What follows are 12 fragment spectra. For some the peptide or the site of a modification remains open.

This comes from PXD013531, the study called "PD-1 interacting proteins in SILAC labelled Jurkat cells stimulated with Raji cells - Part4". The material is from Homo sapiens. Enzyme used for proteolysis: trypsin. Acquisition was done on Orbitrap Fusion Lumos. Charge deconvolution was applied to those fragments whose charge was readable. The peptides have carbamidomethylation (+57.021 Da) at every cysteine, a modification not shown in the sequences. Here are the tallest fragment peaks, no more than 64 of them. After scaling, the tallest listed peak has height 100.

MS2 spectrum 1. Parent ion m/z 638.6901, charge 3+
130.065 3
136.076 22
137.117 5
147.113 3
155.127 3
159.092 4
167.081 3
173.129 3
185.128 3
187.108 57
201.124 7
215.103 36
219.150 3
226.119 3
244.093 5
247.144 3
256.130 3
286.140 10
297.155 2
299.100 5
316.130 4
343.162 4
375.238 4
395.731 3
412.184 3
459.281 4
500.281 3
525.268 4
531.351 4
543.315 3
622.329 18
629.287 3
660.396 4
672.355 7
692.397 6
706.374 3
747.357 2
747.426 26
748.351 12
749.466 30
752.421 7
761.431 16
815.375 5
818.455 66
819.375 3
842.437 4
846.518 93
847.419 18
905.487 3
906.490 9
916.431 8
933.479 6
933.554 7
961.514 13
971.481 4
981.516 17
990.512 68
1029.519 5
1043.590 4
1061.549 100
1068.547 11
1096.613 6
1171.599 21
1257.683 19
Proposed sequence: K(+8.01)LEEGGPVYSPPAEVVVK(+8.01) (prob. 90%)
Modifications: a heavy SILAC label on K1 and a heavy SILAC label on K18; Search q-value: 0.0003; From protein: Mitochondrial proton/calcium exchanger protein (LETM1, O95202); Taxon: Homo sapiens
Peak assignments: 136.08 Imm-Y, 137.12 y1-H2O+, 155.13 y1+, 244.09 internal EGG, 375.24 y7++, 622.33 b6+, 749.47 y7+, 818.46 b8+, 846.52 y8+, 933.55 y9+, 981.52 b9+, 1068.55 b10+, 1096.61 y10+

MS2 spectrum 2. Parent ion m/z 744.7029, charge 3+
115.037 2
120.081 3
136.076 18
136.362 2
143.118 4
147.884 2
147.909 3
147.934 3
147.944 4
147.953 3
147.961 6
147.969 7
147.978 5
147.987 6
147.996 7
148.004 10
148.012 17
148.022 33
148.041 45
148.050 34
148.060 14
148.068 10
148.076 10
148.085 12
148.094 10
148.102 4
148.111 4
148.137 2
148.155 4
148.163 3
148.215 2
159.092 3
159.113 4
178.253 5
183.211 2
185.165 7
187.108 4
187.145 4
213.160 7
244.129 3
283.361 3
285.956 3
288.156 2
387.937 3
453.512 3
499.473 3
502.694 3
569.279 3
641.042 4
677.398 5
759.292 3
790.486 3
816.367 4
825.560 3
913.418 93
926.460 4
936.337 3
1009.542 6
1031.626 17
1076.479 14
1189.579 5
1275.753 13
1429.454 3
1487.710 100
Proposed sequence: SVNSLDGLASVLYPGCDTLDK(+8.01) (prob. 75%)
Peak assignments: 136.08 Imm-Y, 159.11 a2+, 187.11 b2+, 816.37 y7+, 913.42 y8+, 926.46 b10-H2O+, 1076.48 y9+

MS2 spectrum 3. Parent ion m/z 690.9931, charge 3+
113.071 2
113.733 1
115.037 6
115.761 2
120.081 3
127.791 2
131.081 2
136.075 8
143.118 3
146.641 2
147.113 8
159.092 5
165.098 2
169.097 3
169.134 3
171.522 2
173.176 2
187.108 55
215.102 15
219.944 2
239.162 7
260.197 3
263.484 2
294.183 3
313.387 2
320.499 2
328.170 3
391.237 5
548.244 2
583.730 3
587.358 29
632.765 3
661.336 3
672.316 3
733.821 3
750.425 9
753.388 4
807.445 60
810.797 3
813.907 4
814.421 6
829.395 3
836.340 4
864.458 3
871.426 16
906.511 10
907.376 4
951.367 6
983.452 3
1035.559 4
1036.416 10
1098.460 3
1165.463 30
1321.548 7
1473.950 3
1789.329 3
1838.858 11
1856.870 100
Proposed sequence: DVDDGLQAAEEVGYPVMIK with a sodium ion in place of a proton (+21.982 Da) (unlocalised) (prob. 90%)
From protein: Acetyl-CoA carboxylase 1 (ACACA, Q13085); Taxon: Homo sapiens
Peak assignments: 136.08 Imm-Y, 147.11 y1+, 187.11 a2+, 215.10 b2+, 260.20 y2+, 294.18 y5++, 328.17 internal PVM, 391.24 y3+, 587.36 y5+, 750.43 y6+, 807.45 y7+, 836.34 b8+, 871.43 y16++, 906.51 y8+, 907.38 b9+, 1035.56 y9+, 1036.42 b10+, 1165.46 b11+, 1321.55 b13+, 1838.86 y17-H2O+, 1856.87 y17+

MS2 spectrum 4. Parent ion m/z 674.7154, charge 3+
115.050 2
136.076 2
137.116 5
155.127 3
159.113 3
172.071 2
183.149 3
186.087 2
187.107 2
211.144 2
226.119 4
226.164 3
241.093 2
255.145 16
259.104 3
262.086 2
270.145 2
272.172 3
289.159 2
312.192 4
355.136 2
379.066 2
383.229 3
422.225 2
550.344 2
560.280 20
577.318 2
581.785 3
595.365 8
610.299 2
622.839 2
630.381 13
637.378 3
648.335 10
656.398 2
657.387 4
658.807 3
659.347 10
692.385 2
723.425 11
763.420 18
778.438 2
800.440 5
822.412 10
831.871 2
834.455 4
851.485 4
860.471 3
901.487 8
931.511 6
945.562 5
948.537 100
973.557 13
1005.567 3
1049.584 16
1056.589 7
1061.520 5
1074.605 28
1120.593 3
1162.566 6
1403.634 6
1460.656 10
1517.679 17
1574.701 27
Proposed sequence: LK(+8.01)EQGQAPITPQQGQALAK(+8.01) (prob. 99%)
Modifications: a heavy SILAC label on K2 and a heavy SILAC label on K19; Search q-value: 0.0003; From protein: Rho-related GTP-binding protein RhoG (RHOG, P84095); Taxon: Homo sapiens
Peak assignments: 137.12 y1-H2O+, 155.13 y1+, 183.15 internal PI-CO, 186.09 internal QG, 211.14 internal PI, 226.12 internal PQ, 226.16 y2+, 312.19 internal PIT, 383.23 internal APIT, 422.23 b8-NH3++, 595.37 y6+, 610.30 internal PQQGQA, 692.39 b6+, 723.43 y7+, 763.42 b7+, 834.46 y8-NH3+, 851.49 y8+, 860.47 b8+, 931.51 y9-NH3+, 945.56 a9+, 948.54 y9+, 973.56 b9+, 1049.58 y10+, 1056.59 b10-H2O+, 1074.61 b10+

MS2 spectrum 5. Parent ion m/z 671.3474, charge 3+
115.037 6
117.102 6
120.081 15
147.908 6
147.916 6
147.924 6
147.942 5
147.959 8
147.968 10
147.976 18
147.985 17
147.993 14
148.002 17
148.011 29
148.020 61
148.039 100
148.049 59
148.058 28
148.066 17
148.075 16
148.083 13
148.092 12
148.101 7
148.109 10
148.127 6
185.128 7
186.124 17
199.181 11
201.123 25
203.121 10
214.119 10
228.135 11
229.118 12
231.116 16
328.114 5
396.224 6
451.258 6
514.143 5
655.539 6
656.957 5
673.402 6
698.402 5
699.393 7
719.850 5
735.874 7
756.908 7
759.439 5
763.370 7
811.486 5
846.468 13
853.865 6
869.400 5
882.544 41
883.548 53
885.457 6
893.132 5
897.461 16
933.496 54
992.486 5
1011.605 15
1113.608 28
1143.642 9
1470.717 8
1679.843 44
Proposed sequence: NVTVQPDDPISFMQLTAK(+8.01) (prob. 80%)
Peak assignments: 120.08 Imm-F, 186.12 a2+, 214.12 b2+, 396.22 b4-H2O+, 699.39 y6+, 735.87 y13++, 846.47 y7+, 869.40 b8+, 933.50 y8+, 1143.64 y10+, 1679.84 y15-H2O+

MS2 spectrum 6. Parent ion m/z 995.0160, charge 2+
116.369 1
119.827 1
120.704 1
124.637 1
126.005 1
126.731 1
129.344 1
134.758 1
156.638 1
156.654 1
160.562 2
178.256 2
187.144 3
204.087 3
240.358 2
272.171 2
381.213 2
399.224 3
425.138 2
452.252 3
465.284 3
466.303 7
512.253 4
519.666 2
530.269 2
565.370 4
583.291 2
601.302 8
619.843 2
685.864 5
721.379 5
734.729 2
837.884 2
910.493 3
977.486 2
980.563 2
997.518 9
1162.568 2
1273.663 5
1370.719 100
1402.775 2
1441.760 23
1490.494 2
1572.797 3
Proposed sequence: TLTTMAPYLSTEDVPLAR(+10.01) (prob. 90%)
Modifications: a heavy SILAC label on R18; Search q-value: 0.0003; From protein: Importin-4 (IPO4, Q8TEX9); Taxon: Homo sapiens
Peak assignments: 187.14 a2+, 399.22 b4-H2O+, 466.30 y4+, 530.27 b5-H2O+, 565.37 y5+, 601.30 b6-H2O+, 685.86 y12++, 721.38 y13++, 910.49 y8+, 997.52 y9+, 1273.66 y11+, 1370.72 y12+, 1441.76 y13+, 1572.80 y14+

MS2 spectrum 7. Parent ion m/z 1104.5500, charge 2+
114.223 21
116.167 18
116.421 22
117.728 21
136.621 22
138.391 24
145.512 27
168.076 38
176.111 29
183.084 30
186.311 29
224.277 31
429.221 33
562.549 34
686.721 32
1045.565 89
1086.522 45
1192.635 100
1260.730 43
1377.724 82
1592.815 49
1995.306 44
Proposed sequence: ATDTINSQGQFPSYLETVTK(+8.01) (prob. 60%)
Peak assignments: 1045.57 y9+, 1192.64 y10+, 1377.72 y12+, 1592.82 y14+

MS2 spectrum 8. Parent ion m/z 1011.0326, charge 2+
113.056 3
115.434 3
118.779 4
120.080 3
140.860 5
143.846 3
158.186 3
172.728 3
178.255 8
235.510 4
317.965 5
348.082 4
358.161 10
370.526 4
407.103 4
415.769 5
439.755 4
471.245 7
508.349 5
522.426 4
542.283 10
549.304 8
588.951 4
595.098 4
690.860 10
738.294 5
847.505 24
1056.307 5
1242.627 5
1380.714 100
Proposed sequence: DLELAVPGTYDPNQPIIR(+10.01) (prob. 90%)
Modifications: a heavy SILAC label on R18; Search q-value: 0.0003; From protein: Serine/threonine-protein kinase mTOR (MTOR, P42345); Taxon: Homo sapiens
Peak assignments: 358.16 b3+, 471.25 b4+, 508.35 y4+, 542.28 b5+, 690.86 y12++, 847.51 y7+, 1380.71 y12+

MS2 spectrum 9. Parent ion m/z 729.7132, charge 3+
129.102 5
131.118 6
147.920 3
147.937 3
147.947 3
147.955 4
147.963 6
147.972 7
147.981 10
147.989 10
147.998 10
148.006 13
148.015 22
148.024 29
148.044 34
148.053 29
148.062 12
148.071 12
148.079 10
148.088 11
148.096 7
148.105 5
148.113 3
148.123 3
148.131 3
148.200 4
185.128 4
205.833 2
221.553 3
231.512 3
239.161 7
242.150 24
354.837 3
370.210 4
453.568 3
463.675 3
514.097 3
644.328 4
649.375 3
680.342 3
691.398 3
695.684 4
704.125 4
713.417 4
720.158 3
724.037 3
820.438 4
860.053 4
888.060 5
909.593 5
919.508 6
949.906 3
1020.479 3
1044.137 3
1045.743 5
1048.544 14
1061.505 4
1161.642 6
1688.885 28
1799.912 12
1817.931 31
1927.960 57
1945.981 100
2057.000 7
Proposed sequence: LQQEFEDK(+8.01)LEVEQQNK(+8.01)R(+10.01) (prob. 99%)
Modifications: a heavy SILAC label on K8, a heavy SILAC label on K16 and a heavy SILAC label on R17; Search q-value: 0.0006; From protein: Unconventional myosin-XVIIIa (MYO18A, Q92614); Taxon: Homo sapiens
Peak assignments: 185.13 y1+, 242.15 b2+, 370.21 b3+, 649.38 y10++, 691.40 y5+, 724.04 prec-NH3+++, 820.44 y6+, 919.51 y7+, 1048.54 y8+, 1161.64 y9+, 1688.89 y13+, 1799.91 y14-H2O+, 1817.93 y14+, 1927.96 y15-H2O+, 1945.98 y15+, 2057.00 y16-NH3+

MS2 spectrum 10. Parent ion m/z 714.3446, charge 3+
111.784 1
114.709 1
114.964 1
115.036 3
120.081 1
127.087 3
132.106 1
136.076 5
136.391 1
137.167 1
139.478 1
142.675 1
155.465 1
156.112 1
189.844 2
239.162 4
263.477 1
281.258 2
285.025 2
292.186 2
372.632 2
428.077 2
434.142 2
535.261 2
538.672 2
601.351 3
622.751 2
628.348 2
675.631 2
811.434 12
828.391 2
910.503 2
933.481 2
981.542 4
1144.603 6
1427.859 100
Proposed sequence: GPSSYYNVEYAVGYWIHK(+8.01) (prob. 90%)
Modifications: a heavy SILAC label on K18; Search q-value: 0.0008; From protein: Chitinase-3-like protein 2 (CHI3L2, Q15782); Taxon: Homo sapiens
Peak assignments: 127.09 a2+, 136.08 Imm-Y, 292.19 y2+, 811.43 y6+, 910.50 y7+, 981.54 y8+, 1144.60 y9+

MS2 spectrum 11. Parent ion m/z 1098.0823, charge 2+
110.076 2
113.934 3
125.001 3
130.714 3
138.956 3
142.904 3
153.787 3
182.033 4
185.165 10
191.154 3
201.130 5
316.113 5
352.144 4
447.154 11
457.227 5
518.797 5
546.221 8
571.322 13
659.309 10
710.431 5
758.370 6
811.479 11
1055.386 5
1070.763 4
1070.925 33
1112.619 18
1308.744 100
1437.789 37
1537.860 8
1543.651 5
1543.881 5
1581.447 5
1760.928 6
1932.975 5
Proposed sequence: VIMGEEVEPVGLMTGSGVVGVK(+8.01) (prob. 90%)
Modifications: a heavy SILAC label on K22; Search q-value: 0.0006; From protein: Multifunctional protein CAD (CAD, P27708); Taxon: Homo sapiens
Peak assignments: 185.17 a2+, 316.11 internal GEE, 447.15 internal MGEE, 659.31 b6+, 710.43 y8+, 758.37 b7+, 811.48 y9+, 1112.62 y12+, 1308.74 y14+, 1437.79 y15+

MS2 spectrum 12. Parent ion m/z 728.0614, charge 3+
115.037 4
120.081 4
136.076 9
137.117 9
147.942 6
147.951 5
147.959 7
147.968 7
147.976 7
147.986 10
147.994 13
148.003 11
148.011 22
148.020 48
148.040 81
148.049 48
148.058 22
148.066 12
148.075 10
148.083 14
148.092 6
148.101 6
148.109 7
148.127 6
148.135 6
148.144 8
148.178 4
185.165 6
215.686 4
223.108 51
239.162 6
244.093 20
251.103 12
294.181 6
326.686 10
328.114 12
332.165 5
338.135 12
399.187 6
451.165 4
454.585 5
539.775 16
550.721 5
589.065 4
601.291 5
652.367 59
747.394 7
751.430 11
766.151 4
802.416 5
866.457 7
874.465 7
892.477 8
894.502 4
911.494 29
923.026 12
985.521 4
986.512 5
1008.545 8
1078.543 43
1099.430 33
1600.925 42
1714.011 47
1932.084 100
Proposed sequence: VLPPVPTEGLTPDDVPALADR(+10.01) (prob. 80%)
Peak assignments: 185.17 a2+, 326.69 y6++, 539.78 y10++, 652.37 y6+, 751.43 y7+, 866.46 y8+, 985.52 y19++, 1078.54 y10+